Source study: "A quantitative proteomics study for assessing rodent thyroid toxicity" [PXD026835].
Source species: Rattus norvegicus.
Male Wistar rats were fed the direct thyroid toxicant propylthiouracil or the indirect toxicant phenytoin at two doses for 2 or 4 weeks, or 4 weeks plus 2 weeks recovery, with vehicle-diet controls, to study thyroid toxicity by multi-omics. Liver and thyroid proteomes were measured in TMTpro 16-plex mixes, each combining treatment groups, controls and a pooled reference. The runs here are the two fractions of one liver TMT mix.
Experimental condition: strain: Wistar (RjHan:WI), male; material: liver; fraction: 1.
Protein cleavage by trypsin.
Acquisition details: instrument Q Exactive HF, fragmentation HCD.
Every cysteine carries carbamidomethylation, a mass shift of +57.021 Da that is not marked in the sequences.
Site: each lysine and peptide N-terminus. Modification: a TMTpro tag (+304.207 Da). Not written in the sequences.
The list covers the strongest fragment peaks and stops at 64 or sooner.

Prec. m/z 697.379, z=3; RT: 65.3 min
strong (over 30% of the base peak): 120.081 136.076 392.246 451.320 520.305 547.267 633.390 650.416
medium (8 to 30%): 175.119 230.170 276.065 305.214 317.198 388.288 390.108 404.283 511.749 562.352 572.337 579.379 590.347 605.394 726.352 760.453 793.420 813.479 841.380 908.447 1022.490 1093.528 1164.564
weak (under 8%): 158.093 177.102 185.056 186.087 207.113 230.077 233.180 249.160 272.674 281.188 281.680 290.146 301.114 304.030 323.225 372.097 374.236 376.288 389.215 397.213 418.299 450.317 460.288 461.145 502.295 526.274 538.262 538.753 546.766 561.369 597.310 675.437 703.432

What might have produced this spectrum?
SQICDNAALYAQK
Confidence in the match: high, 99%

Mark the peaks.
633.390 = b3 | 451.320 = y1 | 520.305 = b2 | 392.246 = b1 | 136.076 = immonium Y | 650.416 = y3 | 305.214 = tag ion | 908.447 = b5 | 579.379 = y2 | 390.108 = internal CDN | 562.352 = y2-NH3 | 793.420 = b4 | 813.479 = y4 | 276.065 = internal CD | 605.394 = a3 | 1164.564 = b8 | 1022.490 = b6 | 317.198 = y3-NH3²⁺ | 1093.528 = b7 | 230.077 = internal DN | 461.145 = internal CDNA | 561.369 = y2-H2O | 301.114 = internal DNA | 186.087 = internal NA | 281.680 = y2-NH3²⁺ | 502.295 = b2-H2O | 158.093 = internal NA-CO

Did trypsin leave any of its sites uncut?
No site was missed.

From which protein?
Exportin-2 (Cse1l, A0ABK0L107), residues 269 to 281.

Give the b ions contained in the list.
b1, b2, b3, b4, b5, b6, b7 and b8.